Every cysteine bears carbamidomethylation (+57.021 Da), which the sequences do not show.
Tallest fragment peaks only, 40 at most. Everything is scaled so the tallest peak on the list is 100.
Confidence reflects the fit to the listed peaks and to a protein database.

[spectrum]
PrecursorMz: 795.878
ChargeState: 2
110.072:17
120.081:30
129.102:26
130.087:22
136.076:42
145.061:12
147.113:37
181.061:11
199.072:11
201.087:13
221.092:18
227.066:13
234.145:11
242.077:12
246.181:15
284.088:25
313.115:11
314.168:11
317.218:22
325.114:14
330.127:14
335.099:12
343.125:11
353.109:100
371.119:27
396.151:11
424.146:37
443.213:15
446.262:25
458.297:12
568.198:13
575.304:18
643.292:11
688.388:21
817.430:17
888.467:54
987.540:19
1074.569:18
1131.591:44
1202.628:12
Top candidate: EN[Deamidated]GSAGSVAELEEAVK
Assignment confidence: good
Runners-up: none close
Bond coverage: 12 of 15
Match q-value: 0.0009
Observed mass: 1589.741 Da
Annotated peaks: y_1 147.113, y_2 246.181, y_3 317.218, y_4 446.262, y_5 575.304, y_6 688.388, y_7 817.430, y_8 888.467, y_9 987.540, y_10 1074.569, y_11 1131.591, y_12 1202.628, y_1-H2O 129.102, y_1-NH3 130.087, b_2-H2O 227.066, b_3-H2O 284.088, b_4-H2O 371.119, internal GS 145.061, internal AE 201.087, internal EEA 330.127, internal AELE 443.213

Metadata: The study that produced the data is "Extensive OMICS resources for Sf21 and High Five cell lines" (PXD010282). The study's record names Spodoptera frugiperda and Trichoplusia ni. Recorded for this sample: strain: Sf21; material: cells; extract: tryptic peptides, high pH reversed-phase prefractionated; method: MaxQuant Andromeda peak list, HCD FTMS. The digesting enzyme was trypsin. Where isotope peaks gave a fragment's charge, it was converted to its singly charged m/z.